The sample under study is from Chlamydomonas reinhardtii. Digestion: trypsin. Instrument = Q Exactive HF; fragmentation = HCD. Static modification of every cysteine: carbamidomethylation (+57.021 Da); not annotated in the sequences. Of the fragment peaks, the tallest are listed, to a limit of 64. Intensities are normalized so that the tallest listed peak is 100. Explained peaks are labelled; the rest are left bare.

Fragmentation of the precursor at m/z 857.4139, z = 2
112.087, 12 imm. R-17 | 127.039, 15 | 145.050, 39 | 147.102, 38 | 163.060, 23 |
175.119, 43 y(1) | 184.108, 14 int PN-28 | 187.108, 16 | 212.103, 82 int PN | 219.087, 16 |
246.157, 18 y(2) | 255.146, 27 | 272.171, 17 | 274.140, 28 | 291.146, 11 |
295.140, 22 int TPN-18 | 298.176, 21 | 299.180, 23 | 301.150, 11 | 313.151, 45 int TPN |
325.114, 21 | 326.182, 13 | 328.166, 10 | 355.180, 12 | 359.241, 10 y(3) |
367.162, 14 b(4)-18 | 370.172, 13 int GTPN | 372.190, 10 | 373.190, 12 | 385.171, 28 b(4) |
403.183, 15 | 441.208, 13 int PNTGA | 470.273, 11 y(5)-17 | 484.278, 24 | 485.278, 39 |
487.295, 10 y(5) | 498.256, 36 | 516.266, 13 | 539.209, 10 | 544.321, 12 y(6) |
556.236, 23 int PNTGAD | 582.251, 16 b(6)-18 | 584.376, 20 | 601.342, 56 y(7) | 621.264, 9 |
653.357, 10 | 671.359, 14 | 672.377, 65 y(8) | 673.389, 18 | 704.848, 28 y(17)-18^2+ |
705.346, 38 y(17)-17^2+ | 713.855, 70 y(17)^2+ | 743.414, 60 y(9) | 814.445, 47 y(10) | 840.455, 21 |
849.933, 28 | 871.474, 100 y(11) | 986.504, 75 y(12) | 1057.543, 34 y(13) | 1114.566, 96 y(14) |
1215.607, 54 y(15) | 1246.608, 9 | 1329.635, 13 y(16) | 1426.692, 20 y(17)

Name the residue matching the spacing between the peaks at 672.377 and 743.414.
Spacing 71.037 -> alanine (A), residue mass 71.037.

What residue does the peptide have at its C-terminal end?
R = arginine.

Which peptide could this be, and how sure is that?
EGTPNTGADGAAAGGGALAR
Reliability: confident, 99%

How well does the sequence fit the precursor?
Against the calculated m/z of 857.4112, the error is +3.2 ppm.

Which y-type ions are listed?
y1, y2, y3, y5, y6, y7, y8, y9, y10, y11, y12, y13, y14, y15, y16 and y17.

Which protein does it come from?
Uncharacterized protein (CHLRE_03g161550v5, A8IFZ1), residues 762 to 781.

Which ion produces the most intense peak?
What appears at m/z 871.474 is y(11), namely the last 11 residues (GAAAGGGALAR), charge 1+.